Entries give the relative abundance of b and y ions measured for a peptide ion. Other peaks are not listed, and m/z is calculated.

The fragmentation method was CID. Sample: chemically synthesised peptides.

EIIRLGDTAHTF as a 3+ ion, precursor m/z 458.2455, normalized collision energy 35
166.086 228 y1
238.119 3 y4^2+
243.134 38 b2
256.663 14 b4^2+
267.134 59 y2
288.642 303 y5^2+
313.205 18 b5^2+
346.156 332 y6^2+
356.218 24 b3
374.667 89 y7^2+
399.229 20 b7^2+
404.193 134 y3
431.209 264 y8^2+
449.753 328 b8^2+
475.230 524 y4
485.272 18 b9^2+
509.259 999 y9^2+
512.319 9 b4
553.801 72 b10^2+
565.801 398 y10^2+
576.278 424 y5
604.325 366 b11^2+
622.343 65 y11^2+
625.403 3 b5
682.425 7 b6
691.305 880 y6
748.326 314 y7
797.452 4 b7
861.410 28 y8
1106.595 1 b10

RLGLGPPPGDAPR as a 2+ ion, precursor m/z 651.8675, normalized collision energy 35
270.192 16 b2
272.172 29 y2
297.690 6 b6^2+
327.214 9 b3
343.209 568 y3
346.216 5 b7^2+
355.185 10 y7^2+
394.742 4 b8^2+
403.711 7 y8^2+
423.253 31 b9^2+
432.222 7 y9^2+
440.298 37 b4
458.236 16 y4
497.319 56 b5
515.257 12 y5
516.285 7 b11^2+
517.275 11 y11^2+
564.812 9 b12^2+
573.817 13 y12^2+
594.372 29 b6
612.310 20 y6
691.425 10 b7
709.363 13 y7
788.478 10 b8
806.416 50 y8
845.499 11 b9
863.437 60 y9
960.526 999 b10
976.521 12 y10
1031.563 94 b11
1033.542 33 y11
1128.616 24 b12
1146.627 40 y12

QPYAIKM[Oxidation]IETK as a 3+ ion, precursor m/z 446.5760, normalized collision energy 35
147.113 17 y1
189.105 2 y3^2+
226.119 11 b2
248.160 403 y2
319.165 56 y5^2+
351.203 19 b6^2+
377.203 61 y3
383.212 999 y6^2+
389.182 42 b3
439.754 513 y7^2+
460.219 7 b4
475.273 455 y8^2+
481.262 10 b8^2+
490.287 89 y4
545.784 50 b9^2+
556.805 547 y9^2+
573.303 20 b5
596.308 57 b10^2+
605.331 27 y10^2+
637.323 82 y5
701.398 7 b6
765.417 10 y6
848.433 1 b7
878.502 1 y7
961.518 1 b8

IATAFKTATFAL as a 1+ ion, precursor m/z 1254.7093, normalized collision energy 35
357.213 2 b4
451.255 1 y4
504.282 65 b5
522.292 1 y5
623.340 5 y6
632.377 130 b6
733.424 215 b7
751.435 84 y7
804.461 247 b8
898.503 80 y8
905.509 270 b9
969.540 35 y9
1052.578 999 b10
1070.588 72 y10
1123.615 860 b11
1141.625 51 y11

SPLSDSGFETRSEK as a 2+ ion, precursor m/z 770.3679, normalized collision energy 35
276.155 15 y2
298.176 142 b3
363.187 65 y3
385.208 58 b4
477.238 15 y8^2+
500.235 316 b5
519.289 93 y4
520.754 199 y9^2+
578.267 48 y10^2+
587.267 64 b6
589.278 48 b11^2+
620.336 426 y5
621.784 367 y11^2+
632.794 22 b12^2+
644.289 32 b7
678.326 467 y12^2+
697.315 173 b13^2+
726.852 522 y13^2+
749.379 269 y6
791.357 44 b8
896.447 175 y7
920.400 138 b9
953.469 390 y8
1021.447 29 b10
1040.501 999 y9
1155.528 339 y10
1177.548 137 b11
1242.560 534 y11
1264.580 54 b12
1355.644 150 y12
1393.623 221 b13
1452.697 3 y13

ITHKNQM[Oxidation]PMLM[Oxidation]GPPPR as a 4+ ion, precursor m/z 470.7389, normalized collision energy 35
175.119 37 y1
185.116 15 y3^2+
198.783 28 b5^3+
215.139 39 b2
233.642 125 y4^2+
262.153 92 y5^2+
272.172 58 y2
290.481 6 b7^3+
335.671 147 y6^2+
352.198 21 b3
366.513 94 b9^3+
369.224 251 y3
392.213 92 y7^2+
404.207 198 b10^3+
435.219 53 b7^2+
453.219 812 b11^3+
466.277 222 y4
472.226 1 b12^3+
480.293 3 b4
504.577 43 b13^3+
506.259 20 y9^2+
510.253 7 y13^3+
523.299 805 y5
536.928 14 b14^3+
549.265 502 b9^2+
555.939 146 y14^3+
569.279 38 b15^3+
579.777 19 y10^2+
589.621 53 y15^3+
594.336 25 b5
605.807 999 b10^2+
643.806 20 y11^2+
670.334 48 y6
679.325 132 b11^2+
707.836 362 b12^2+
722.394 10 b6
756.362 20 b13^2+
783.418 8 y7
853.415 11 b15^2+
869.430 1 b7
914.459 1 y8
966.483 3 b8

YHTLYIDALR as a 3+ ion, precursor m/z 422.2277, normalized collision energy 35
151.068 1 b2^2+
175.119 21 y1
180.124 5 y3^2+
201.592 5 b3^2+
237.637 138 y4^2+
258.134 4 b4^2+
288.203 124 y2
294.179 221 y5^2+
301.130 4 b2
339.666 117 b5^2+
359.240 192 y3
375.711 53 y6^2+
396.208 863 b6^2+
402.177 10 b3
432.253 4 y7^2+
453.721 223 b7^2+
474.267 999 y4
482.777 3 y8^2+
489.240 73 b8^2+
515.261 55 b4
545.782 19 b9^2+
551.306 1 y9^2+
587.351 133 y5
678.325 455 b5
750.414 4 y6
791.409 78 b6
906.436 4 b7
977.473 2 b8

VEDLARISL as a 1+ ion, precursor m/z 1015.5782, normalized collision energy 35
332.218 1 y3
344.145 23 b3
457.229 15 b4
488.319 16 y4
528.266 31 b5
559.356 111 y5
672.440 999 y6
684.367 171 b6
787.467 377 y7
797.452 59 b7
884.484 72 b8
916.510 8 y8

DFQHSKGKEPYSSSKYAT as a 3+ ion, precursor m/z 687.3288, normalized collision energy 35
241.634 5 y4^2+
263.103 77 b2
285.150 15 y5^2+
308.130 7 b5^2+
354.166 58 y3
372.177 67 b6^2+
372.182 67 y7^2+
391.161 91 b3
453.714 36 y8^2+
464.735 367 b8^2+
482.261 105 y4
502.240 919 y9^2+
528.220 238 b4
529.257 794 b9^2+
566.761 33 y10^2+
569.293 261 y5
577.783 205 b10^2+
615.252 241 b5
630.809 230 y11^2+
656.325 632 y6
659.315 999 b11^2+
659.320 999 y12^2+
702.831 135 b12^2+
723.367 183 y13^2+
743.347 839 b6
743.357 839 y7
746.347 190 b13^2+
766.883 775 y14^2+
789.863 249 b14^2+
800.369 58 b7
835.413 970 y15^2+
853.910 935 b15^2+
899.442 143 y16^2+
906.420 310 y8
928.464 338 b8
935.442 412 b16^2+
970.961 680 b17^2+
972.976 37 y17^2+
1003.473 718 y9
1057.506 423 b9
1132.516 75 y10
1154.559 22 b10
1260.611 4 y11
1317.622 36 b11
1317.632 36 y12
1445.727 1 y13
1578.718 4 b14

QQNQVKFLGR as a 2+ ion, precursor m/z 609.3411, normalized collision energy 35
175.119 51 y1
232.140 240 y2
257.124 88 b2
345.224 270 y3
360.232 11 y6^2+
371.167 103 b3
424.261 74 y7^2+
437.233 26 b7^2+
481.283 378 y8^2+
492.293 999 y4
493.775 82 b8^2+
499.226 72 b4
522.285 66 b9^2+
545.312 317 y9^2+
598.294 123 b5
620.388 739 y5
719.456 357 y6
726.389 64 b6
847.515 141 y7
873.458 53 b7
961.558 485 y8
986.542 147 b8
1043.563 92 b9
1089.616 41 y9

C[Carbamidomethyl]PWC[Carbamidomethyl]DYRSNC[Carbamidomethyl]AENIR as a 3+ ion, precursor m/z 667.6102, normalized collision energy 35
258.091 11 b2
266.148 1 y4^2+
288.203 3 y2
301.666 2 y5^2+
381.682 10 y6^2+
402.246 25 y3
444.170 66 b3
482.219 3 y8^2+
519.700 22 b7^2+
531.289 41 y4
560.270 57 y9^2+
563.216 12 b8^2+
602.326 75 y5
604.201 20 b4
620.237 10 b9^2+
641.802 999 y10^2+
699.315 179 y11^2+
700.252 17 b10^2+
719.228 182 b5
762.356 27 y6
779.330 241 y12^2+
800.292 11 b12^2+
857.314 8 b13^2+
872.370 409 y13^2+
876.399 11 y7
882.291 8 b6
913.856 4 b14^2+
920.896 42 y14^2+
963.431 20 y8
1038.392 4 b7
1119.532 2 y9
1125.424 1 b8
1239.467 2 b9
1282.596 1 y10
1399.498 1 b10

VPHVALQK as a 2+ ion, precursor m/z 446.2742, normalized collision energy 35
147.113 6 y1
197.128 14 b2
217.132 1 b4^2+
230.150 1 y4^2+
275.171 3 y2
309.192 1 b6^2+
334.187 13 b3
348.214 999 y6^2+
373.221 2 b7^2+
388.255 6 y3
396.740 171 y7^2+
433.256 7 b4
459.293 25 y4
504.293 5 b5
558.361 28 y5
617.377 4 b6
695.420 55 y6
745.436 14 b7
792.473 5 y7

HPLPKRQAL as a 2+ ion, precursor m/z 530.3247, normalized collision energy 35
203.139 1 y2
223.132 2 b4^2+
235.119 321 b2
287.179 2 b5^2+
331.198 38 y3
348.203 53 b3
356.727 93 y6^2+
365.230 4 b6^2+
413.269 9 y7^2+
429.259 9 b7^2+
461.795 999 y8^2+
464.777 266 b8^2+
487.299 24 y4
573.351 1 b5
615.394 9 y5
712.446 415 y6
729.452 10 b6
825.531 369 y7
922.583 105 y8